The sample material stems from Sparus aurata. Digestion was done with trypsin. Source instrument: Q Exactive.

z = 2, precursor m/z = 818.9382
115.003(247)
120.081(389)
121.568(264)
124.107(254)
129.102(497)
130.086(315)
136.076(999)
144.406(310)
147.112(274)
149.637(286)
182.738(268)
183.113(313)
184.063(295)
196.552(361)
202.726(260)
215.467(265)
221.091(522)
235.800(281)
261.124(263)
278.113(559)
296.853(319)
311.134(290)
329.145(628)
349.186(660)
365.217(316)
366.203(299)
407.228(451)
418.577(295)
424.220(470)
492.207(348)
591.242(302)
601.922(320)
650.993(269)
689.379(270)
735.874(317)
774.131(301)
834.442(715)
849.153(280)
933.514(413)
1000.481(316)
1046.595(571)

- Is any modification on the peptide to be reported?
  No, there is none to report.

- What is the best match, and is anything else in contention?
  YGGVDVLVNNAGIAFK
Est. probability: 0.99

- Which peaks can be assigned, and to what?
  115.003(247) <?>
120.081(389) <imm F>
121.568(264) <?>
124.107(254) <?>
129.102(497) <y(1)-H2O>
130.086(315) <y(1)-NH3>
136.076(999) <imm Y>
144.406(310) <?>
147.112(274) <y(1)>
149.637(286) <?>
182.738(268) <?>
183.113(313) <?>
184.063(295) <?>
196.552(361) <?>
202.726(260) <?>
215.467(265) <?>
221.091(522) <b(2)>
235.800(281) <?>
261.124(263) <?>
278.113(559) <b(3)>
296.853(319) <?>
311.134(290) <?>
329.145(628) <internal-GGVD>
349.186(660) <?>
365.217(316) <y(3)>
366.203(299) <?>
407.228(451) <?>
418.577(295) <?>
424.220(470) <?>
492.207(348) <b(5)>
591.242(302) <?>
601.922(320) <?>
650.993(269) <?>
689.379(270) <?>
735.874(317) <?>
774.131(301) <?>
834.442(715) <y(8)>
849.153(280) <?>
933.514(413) <y(9)>
1000.481(316) <?>
1046.595(571) <y(10)>

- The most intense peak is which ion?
  m/z 136.076, ion imm Y, the immonium ion of tyrosine.

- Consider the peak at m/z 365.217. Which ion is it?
  What appears at m/z 365.217 is y(3), namely the last 3 residues (AFK), charge 1+.